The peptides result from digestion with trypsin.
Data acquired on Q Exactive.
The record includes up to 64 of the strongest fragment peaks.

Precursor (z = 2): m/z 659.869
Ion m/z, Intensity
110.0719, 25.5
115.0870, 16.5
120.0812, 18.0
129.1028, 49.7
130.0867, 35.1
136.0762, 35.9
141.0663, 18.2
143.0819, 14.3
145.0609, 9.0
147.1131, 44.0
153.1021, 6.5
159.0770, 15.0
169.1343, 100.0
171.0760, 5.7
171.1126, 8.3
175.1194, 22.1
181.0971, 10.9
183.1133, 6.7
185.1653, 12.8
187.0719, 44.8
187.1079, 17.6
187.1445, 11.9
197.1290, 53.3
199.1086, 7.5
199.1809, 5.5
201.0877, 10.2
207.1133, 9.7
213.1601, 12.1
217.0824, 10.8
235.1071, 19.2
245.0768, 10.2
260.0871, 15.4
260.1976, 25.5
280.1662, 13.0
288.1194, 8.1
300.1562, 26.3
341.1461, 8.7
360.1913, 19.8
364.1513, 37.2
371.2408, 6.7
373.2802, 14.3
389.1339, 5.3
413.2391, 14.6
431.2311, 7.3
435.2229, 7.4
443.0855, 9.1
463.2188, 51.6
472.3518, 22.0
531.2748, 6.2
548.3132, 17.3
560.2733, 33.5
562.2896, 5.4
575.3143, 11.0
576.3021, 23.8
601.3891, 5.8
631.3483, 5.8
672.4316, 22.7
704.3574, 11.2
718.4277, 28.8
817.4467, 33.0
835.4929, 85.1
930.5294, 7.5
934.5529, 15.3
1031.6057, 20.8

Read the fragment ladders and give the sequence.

A precursor at m/z 659.869 with charge 2+ means a neutral mass of 1317.723 Da.

y series from the C-terminal end, starting value H2O + H+ (19.018):
y1 147.1131: +128.0953 = K
y2 260.1976: +113.0845 = L/I
y3 373.2802: +113.0826 = L/I
y4 472.3518: +99.0716 = V
y5 601.3891: +129.0373 = E
y6 672.4316: +71.0425 = A
y7 835.4929: +163.0613 = Y
y8 934.5529: +99.0600 = V
y9 1031.6057: +97.0528 = P
From: last y ion; to: whole peptide (MH+); difference: 287.13 = maybe M + R, or T + W; order not shown

b ladder, starting at 1.007 for a proton, read from the N-terminus:
b 187.0719: +186.0646 = maybe W, or A + D, or E + G; order not shown
b 288.1194: +101.0475 = T

So far the sequence reads [186.0646]TPVYAEVLLK, with masses in place of the unread parts. L stands for leucine or isoleucine, which have the same mass.

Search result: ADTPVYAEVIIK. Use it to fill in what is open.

Gap 186.0646 -> AD (186.064)
Calculated mass 1317.718 Da; observed 1317.723 Da.

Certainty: 99%
Interpreted peaks: {"y1-H2O": 129.1028, "y1-NH3": 130.0867, "imm. Y": 136.0762, "y1": 147.1131, "a2": 159.0770, "b2": 187.0719, "y2": 260.1976, "b3": 288.1194, "int(AEV)": 300.1562, "int(PVY)": 360.1913, "int(YAE)": 364.1513, "y3": 373.2802, "int(AEVI)": 413.2391, "int(PVYA)": 431.2311, "int(VYAE)": 463.2188, "y4": 472.3518, "int(PVYAE)": 560.2733, "y5": 601.3891, "y6": 672.4316, "y7": 835.4929, "y8": 934.5529, "y9": 1031.6057}
Apparently also in the isolation window: SGDEIIESLAER (2+), giving b2 145.0609, y1 175.1194, b3 260.0871, b4 389.1339, y5 575.3143, y6 704.3574, y7 817.4467, y8 930.5294